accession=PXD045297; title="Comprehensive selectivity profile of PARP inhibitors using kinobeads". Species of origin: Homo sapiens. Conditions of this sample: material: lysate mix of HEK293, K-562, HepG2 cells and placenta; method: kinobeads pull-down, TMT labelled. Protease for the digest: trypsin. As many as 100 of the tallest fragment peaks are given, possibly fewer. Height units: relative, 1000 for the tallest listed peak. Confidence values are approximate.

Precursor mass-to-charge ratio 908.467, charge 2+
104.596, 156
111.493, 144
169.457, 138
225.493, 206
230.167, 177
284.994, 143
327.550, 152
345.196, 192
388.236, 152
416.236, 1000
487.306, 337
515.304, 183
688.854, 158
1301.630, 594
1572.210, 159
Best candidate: (+229.16)-DAVPAPGPSPSLYC(+57.02)R
Chance of being right: 60%
Peak assignments:
mz,ion
345.196,b1
388.236,a2
416.236,b2
487.306,a3
515.304,b3
1301.630,y12